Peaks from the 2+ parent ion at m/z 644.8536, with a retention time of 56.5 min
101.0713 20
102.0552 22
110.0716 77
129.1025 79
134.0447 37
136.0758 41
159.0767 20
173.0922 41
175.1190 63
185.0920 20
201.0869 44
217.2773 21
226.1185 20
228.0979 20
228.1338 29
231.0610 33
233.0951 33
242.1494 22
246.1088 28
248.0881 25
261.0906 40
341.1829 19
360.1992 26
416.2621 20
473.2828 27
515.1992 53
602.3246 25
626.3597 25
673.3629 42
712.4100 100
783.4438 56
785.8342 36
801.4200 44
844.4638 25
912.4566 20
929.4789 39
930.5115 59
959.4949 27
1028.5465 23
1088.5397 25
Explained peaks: 175.12 [y1]; 712.41 [y6]; 783.44 [y7]; 930.51 [y8]; 159.08 [b2]; 246.11 [b3]; 228.10 [b3-18]; 341.18 [b4-18]; 101.07 [imm(Q)]
Ranked matches:
1. SASLFAPSKPQR [high, 99%]
Modifications: none; Chemical formula: C57H93N17O17; Mass error: -0.7 ppm; Intensity explained: 27%; Bond coverage: 6 of 11; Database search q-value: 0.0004; Observed mass: 1287.693 Da; Residues the ladder does not order: S1-A2, P7-Q11

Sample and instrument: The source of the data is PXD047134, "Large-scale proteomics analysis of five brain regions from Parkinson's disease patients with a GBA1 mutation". Source species: Homo sapiens. Experimental condition: material: brain tissue; clinical group: idiopathic Parkinson's disease. Enzymatic digestion was performed using trypsin. Spectra were acquired by HCD fragmentation; the instrument was Q Exactive HF.